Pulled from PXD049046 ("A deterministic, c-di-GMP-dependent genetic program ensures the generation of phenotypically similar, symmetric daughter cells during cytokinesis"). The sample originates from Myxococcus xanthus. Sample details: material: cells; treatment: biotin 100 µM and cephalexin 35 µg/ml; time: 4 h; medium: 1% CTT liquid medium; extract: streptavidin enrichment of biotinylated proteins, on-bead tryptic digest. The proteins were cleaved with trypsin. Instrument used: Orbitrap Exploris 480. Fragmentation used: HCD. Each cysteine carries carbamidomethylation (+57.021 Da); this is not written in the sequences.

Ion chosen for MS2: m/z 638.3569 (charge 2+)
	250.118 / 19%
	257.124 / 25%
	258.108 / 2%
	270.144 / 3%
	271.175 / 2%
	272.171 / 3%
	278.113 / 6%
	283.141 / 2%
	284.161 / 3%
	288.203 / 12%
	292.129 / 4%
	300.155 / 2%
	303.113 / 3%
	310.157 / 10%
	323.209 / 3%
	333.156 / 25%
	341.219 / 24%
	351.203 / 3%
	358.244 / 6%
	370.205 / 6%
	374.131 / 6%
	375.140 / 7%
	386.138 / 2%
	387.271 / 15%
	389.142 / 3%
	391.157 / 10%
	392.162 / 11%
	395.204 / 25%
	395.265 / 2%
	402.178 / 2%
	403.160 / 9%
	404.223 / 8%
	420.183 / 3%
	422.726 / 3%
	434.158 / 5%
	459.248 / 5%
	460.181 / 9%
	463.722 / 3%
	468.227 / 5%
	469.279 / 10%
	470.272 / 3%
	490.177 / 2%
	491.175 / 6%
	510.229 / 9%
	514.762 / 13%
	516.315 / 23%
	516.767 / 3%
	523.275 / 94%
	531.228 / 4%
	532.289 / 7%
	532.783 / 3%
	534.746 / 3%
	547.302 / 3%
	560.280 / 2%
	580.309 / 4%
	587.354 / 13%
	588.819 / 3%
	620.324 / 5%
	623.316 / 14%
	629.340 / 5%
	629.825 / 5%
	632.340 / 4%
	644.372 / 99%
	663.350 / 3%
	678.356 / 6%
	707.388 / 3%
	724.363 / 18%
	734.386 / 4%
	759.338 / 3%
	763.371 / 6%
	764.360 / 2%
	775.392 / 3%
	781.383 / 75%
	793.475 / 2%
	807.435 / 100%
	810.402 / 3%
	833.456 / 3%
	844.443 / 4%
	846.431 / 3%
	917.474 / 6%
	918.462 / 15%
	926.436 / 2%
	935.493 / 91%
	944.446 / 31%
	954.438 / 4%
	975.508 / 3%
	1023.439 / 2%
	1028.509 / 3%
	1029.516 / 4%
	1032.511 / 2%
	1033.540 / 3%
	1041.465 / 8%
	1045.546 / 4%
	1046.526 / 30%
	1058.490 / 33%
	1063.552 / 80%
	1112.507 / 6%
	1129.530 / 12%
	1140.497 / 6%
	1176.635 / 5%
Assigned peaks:
288.203	y2
387.271	y3
516.315	y4
587.354	y5
644.372	y6
807.435	y7
404.223	y7^2
935.493	y8
1063.552	y9
1176.635	y10
588.819	y10^2
341.219	b3
469.279	b4
632.340	b5
271.175	y2-NH3
918.462	y8-NH3
459.248	y8-H2O^2
1045.546	y9-H2O
1046.526	y9-NH3
523.275	y9-H2O^2
580.309	y10-NH3^2
323.209	b3-H2O
258.108	int GAE
292.129	int QY
300.155	int AEV
Top hit: VIQQYGAEVLR
Confidence in the match: 99%
Mods: none | Molecular formula: C57H94N16O17 | Monoisotopic mass: 1274.6983 Da | Precursor mass error: +0.8 ppm | Intensity explained: 53% | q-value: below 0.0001 | Protein: Isoleucine--tRNA ligase (ileS, A0AAE6FV03) | Location: 654-664 | Species: Myxococcus xanthus | Measured neutral mass: 1274.699 Da
Further peaks fit a co-eluting peptide: QAGSVVAPDYLR (2+, m/z 638.33): b3 257.124, y5 663.350, y6 734.386, y7 833.456